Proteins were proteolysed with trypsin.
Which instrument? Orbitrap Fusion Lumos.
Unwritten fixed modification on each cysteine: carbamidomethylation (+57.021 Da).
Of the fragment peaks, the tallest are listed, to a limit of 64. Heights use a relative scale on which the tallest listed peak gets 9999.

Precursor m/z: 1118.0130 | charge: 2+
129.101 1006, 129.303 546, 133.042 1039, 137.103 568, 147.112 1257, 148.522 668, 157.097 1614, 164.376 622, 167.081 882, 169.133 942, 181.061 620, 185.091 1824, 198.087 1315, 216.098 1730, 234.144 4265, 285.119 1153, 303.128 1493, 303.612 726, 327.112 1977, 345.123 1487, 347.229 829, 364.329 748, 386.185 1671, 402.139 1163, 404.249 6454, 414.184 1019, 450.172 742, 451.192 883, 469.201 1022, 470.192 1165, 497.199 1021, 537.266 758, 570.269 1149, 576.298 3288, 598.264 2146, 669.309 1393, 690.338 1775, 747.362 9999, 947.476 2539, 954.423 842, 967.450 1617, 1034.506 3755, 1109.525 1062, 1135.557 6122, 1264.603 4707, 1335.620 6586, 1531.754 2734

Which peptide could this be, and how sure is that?
- QSSPSCGPVAETSSIGNGDGISK	0.99

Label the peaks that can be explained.
747.362 (y8); 404.249 (y4); 1135.557 (y12); 1264.603 (y13); 234.144 (y2); 1034.506 (y11); 576.298 (y6); 1531.754 (y16); 947.476 (y10); 598.264 (internal-PSCGPV); 327.112 (internal-PSC-H2O); 185.091 (internal-SP); 690.338 (y7); 216.098 (b2); 157.097 (internal-SP-CO); 303.128 (b3); 345.123 (internal-PSC); 198.087 (b2-H2O); 147.112 (y1); 470.192 (b5-NH3); 285.119 (b3-H2O); 133.042 (immonium C(cam)); 469.201 (b5-H2O); 129.101 (y1-H2O); 167.081 (internal-SP-H2O); 347.229 (y3)

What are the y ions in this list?
y1, y2, y3, y4, y6, y7, y8, y10, y11, y12, y13 and y16.